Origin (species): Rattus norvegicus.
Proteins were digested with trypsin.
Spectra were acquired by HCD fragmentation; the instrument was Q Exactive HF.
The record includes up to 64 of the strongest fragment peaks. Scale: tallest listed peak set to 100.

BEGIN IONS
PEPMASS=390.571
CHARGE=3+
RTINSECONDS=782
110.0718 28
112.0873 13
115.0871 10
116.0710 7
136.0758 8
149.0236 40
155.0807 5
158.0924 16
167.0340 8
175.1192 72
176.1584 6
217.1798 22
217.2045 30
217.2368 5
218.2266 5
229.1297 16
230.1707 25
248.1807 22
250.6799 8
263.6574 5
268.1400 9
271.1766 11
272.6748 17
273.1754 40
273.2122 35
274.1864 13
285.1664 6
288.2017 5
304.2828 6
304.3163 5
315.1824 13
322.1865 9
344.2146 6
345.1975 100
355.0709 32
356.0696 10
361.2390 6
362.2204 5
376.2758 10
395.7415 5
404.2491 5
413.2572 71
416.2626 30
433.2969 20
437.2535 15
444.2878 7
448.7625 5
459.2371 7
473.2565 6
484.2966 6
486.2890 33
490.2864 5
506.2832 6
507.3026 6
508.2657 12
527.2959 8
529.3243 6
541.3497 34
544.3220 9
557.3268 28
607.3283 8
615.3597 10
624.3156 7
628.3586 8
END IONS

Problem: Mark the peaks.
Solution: imm(R-17) = 112.09, y1-17 = 158.09, y1 = 175.12, tag ion = 230.17, y5^2 = 271.18, y2 = 274.19, b3^2 = 315.18, b1 = 345.20, y7^2 = 413.26, b6^2 = 448.76, b2 = 473.26, y5 = 541.35

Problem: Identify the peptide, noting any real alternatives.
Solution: (+229.16)-DQRPGLVR
Probability correct: 0.99

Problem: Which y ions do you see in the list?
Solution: y1, y2, y5 and y7.

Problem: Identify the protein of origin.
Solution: Receptor-type tyrosine-protein phosphatase-like N (Ptprn, Q63259), residues 951 to 958.